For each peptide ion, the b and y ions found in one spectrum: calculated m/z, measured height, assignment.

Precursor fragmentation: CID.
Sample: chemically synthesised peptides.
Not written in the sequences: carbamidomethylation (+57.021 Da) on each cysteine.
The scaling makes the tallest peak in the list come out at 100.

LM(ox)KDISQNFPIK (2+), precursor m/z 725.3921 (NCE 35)
(595.332, 100) (y10++) / (1061.563, 93) (y9+) / (833.452, 85) (y7+) / (1189.658, 66) (y10+) / (946.536, 57) (y8+) / (504.318, 39) (y4+)
(357.250, 38) (y3+) / (1093.535, 36) (b9+) / (617.333, 28) (b5+) / (668.850, 24) (y11++) / (1190.587, 24) (b10+) / (618.361, 20) (y5+)
(261.127, 13) (b2+) / (652.339, 11) (b11++) / (704.365, 11) (b6+) / (1303.672, 11) (b11+) / (746.420, 8) (y6+) / (832.423, 8) (b7+)
(389.222, 7) (b3+) / (260.197, 2) (y2+) / (547.271, 2) (b9++) / (373.713, 1) (y6++)

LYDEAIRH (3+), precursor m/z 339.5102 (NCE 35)
(370.688, 100) (y6++) / (452.220, 87) (y7++) / (248.653, 35) (y4++) / (277.155, 13) (b2+) / (156.077, 6) (y1+) / (313.174, 6) (y5++)
(425.262, 6) (y3+) / (312.178, 4) (y2+) / (496.299, 4) (y4+) / (431.227, 3) (b7++) / (392.182, 2) (b3+) / (521.224, 2) (b4+)
(592.261, 1) (b5+)

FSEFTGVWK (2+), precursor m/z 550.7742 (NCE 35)
(866.441, 100) (y7+) / (737.398, 65) (y6+) / (590.330, 35) (y5+) / (235.108, 32) (b2+) / (489.282, 27) (y4+) / (953.473, 27) (y8+)
(333.192, 23) (y2+) / (954.436, 15) (b8+) / (364.150, 11) (b3+) / (511.219, 10) (b4+) / (768.356, 8) (b7+) / (612.266, 5) (b5+)
(432.261, 3) (y3+) / (433.724, 2) (y7++) / (669.288, 2) (b6+)

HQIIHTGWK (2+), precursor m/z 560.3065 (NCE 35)
(854.488, 100) (y7+) / (491.261, 67) (y4+) / (741.404, 40) (y6+) / (266.125, 33) (b2+) / (487.254, 33) (b8++) / (982.547, 33) (y8+)
(492.293, 23) (b4+) / (628.320, 23) (y5+) / (629.352, 20) (b5+) / (973.500, 20) (b8+) / (379.209, 17) (b3+) / (333.192, 10) (y2+)
(390.214, 10) (y3+) / (394.214, 7) (b7++) / (427.748, 7) (y7++) / (730.399, 7) (b6+) / (787.421, 7) (b7+)